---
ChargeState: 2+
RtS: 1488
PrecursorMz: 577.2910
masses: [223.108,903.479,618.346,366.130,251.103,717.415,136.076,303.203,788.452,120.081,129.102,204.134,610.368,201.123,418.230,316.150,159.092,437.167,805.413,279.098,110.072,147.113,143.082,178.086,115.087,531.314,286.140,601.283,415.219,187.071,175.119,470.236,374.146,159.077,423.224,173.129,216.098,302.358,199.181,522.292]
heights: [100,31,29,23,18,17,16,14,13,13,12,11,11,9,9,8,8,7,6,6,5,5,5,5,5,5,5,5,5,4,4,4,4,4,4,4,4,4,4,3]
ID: SYDAVSLDVGK [99%]
Mods: none
Theoretical neutral mass: 1152.5663 Da
Mass error: +1.0 ppm
Share of listed intensity explained: 79%
Bond coverage: 9 of 10
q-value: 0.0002
Identified fragments: 147.11 is y1, 204.13 is y2, 303.20 is y3, 418.23 is y4, 531.31 is y5, 618.35 is y6, 717.42 is y7, 788.45 is y8, 903.48 is y9, 251.10 is b2, 366.13 is b3, 437.17 is b4, 129.10 is y1-H2O, 223.11 is a2, 159.08 is internal DA-CO, 173.13 is internal SL-CO, 187.07 is internal DA, 201.12 is internal SL, 279.10 is internal YD, 286.14 is internal DAV, 316.15 is internal SLD, 415.22 is internal VSLD, 136.08 is imm Y

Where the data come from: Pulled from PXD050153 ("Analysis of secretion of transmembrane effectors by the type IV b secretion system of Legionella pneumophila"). Taxon: Legionella pneumophila. Proteins were subjected to digestion with trypsin. Fragmentation by HCD; spectra measured on Q Exactive.